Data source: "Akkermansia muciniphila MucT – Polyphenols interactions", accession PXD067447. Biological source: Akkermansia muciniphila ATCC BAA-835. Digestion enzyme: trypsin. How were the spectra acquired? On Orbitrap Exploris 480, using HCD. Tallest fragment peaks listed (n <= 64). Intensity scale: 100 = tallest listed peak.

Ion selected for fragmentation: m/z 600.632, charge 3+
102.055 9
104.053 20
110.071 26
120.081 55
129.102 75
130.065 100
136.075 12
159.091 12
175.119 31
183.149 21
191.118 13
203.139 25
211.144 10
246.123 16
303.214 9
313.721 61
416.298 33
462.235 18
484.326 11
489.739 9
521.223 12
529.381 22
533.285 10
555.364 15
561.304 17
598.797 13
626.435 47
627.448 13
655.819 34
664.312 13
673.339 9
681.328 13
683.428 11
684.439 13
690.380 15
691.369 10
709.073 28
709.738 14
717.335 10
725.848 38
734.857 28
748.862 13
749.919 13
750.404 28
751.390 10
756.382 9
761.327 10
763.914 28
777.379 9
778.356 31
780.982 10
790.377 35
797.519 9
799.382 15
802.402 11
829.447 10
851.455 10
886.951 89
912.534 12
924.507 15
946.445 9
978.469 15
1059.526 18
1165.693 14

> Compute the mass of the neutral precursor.
1798.874 Da; that is (m/z − 1.00728) times 3.

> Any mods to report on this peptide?
Negative.

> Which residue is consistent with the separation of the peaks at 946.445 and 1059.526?
Delta = 113.081; match: leucine or isoleucine (L/I) (residue mass 113.084).

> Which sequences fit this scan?
- FAKDVCNPAIHNWTIA [fairly confident, 90%]

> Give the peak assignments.
110.071 [imm(H)] | 120.081 [imm(F)] | 159.091 [imm(W)] | 191.118 [a2] | 203.139 [y2] | 462.235 [b4] | 533.285 [internal PAIHN] | 561.304 [b5] | 598.797 [b11 2+] | 655.819 [b12 2+] | 664.312 [b6] | 748.862 [b13 2+] | 761.327 [b7-NH3] | 778.356 [b7] | 790.377 [b14-H2O 2+] | 799.382 [b14 2+] | 946.445 [b9] | 1059.526 [b10]

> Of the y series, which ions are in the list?
y2.

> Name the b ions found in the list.
b4, b5, b6, b7, b9, b10, b11, b12, b13 and b14.

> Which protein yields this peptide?
Uncharacterized protein (Amuc_0533, B2UP01), residues 152 to 167.